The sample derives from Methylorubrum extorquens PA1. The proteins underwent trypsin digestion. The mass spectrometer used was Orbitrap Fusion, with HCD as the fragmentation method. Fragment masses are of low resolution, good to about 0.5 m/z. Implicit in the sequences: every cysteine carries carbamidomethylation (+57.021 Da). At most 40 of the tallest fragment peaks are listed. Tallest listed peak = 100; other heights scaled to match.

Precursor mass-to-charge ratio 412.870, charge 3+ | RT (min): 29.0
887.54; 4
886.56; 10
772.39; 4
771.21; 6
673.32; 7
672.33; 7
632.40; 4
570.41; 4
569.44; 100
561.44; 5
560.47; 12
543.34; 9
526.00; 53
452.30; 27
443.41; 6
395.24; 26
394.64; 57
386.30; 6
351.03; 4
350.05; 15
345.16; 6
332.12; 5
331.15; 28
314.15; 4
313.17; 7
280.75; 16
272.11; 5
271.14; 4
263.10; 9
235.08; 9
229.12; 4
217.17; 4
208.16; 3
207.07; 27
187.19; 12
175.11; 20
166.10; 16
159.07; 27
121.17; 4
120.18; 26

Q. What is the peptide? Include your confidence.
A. VSFDVENDRR
Confidence in the match: very high

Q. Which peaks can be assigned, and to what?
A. 175.11 y1; 331.15 y2; 166.10 y2++; 280.75 y4++; 394.64 y6++; 452.30 y7++; 526.00 y8++; 569.44 y9++; 187.19 b2; 313.17 y2-H2O; 543.34 y4-NH3; 672.33 y5-NH3; 443.41 y7-H2O++; 159.07 a2; 560.47 y4 or y9-H2O++; 120.18 imm. F

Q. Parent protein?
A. Cold-shock DNA-binding domain protein (Mchl_4315, B7L2P7), residues 48 to 57.

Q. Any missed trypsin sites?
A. 1, namely after R9.

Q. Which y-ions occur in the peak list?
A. y1, y2, y4, y6, y7, y8 and y9.

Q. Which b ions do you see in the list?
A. b2.